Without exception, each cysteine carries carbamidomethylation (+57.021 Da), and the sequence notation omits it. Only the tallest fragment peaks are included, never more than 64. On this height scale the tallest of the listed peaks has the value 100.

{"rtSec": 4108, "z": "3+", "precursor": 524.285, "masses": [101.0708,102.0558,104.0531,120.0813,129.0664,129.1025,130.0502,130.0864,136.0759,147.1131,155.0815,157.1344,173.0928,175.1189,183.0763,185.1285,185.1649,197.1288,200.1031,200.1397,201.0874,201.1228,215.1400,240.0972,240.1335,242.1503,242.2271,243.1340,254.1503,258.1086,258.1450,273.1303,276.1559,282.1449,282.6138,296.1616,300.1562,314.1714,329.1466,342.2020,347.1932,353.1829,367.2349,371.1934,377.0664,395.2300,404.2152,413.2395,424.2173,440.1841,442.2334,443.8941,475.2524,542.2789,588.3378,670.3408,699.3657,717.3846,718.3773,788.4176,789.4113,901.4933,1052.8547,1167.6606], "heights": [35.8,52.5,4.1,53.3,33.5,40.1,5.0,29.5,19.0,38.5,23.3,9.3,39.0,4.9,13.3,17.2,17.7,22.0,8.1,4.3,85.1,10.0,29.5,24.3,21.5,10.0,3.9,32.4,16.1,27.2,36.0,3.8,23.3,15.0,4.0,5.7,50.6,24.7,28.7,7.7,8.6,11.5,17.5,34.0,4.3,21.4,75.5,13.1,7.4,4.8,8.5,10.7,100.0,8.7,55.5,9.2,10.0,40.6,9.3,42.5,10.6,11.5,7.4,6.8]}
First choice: EAVIEQLAEIAGAEK (near certain, 99%)
Chemical formula: C68H115N17O25
Intensity explained: 80%
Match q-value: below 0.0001
Protein match: Histidine--tRNA ligase (hisS, A0AA87NP12)
Protein positions: 206-220
Neutral mass: 1569.833 Da
Residues the ladder does not order: E1-A2
Assignments:
147.1131,y1
276.1559,y2
347.1932,y3
404.2152,y4
475.2524,y5
588.3378,y6
717.3846,y7
788.4176,y8
901.4933,y9
201.0874,b2
300.1562,b3
413.2395,b4
542.2789,b5
670.3408,b6
129.1025,y1-18
130.0864,y1-17
258.1450,y2-18
699.3657,y7-18
183.0763,b2-18
282.1449,b3-18
395.2300,b4-18
102.0558,a1
173.0928,a2
129.0664,int. AG
157.1344,int. LA-28
185.1285,int. LA
200.1031,int. AGA
215.1400,int. IE-28
240.0972,int. EQ-18
242.1503,int. QL
243.1340,int. IE
258.1086,int. EQ
296.1616,int. LAE-18
314.1714,int. LAE
329.1466,int. AGAE
342.2020,int. VIE
353.1829,int. IEQ-18
371.1934,int. IEQ
442.2334,int. EQLA
101.0708,Q immonium

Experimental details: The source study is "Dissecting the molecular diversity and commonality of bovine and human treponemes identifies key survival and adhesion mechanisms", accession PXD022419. Proteins were subjected to digestion with trypsin. The mass spectrometer used for acquisition was Q Exactive.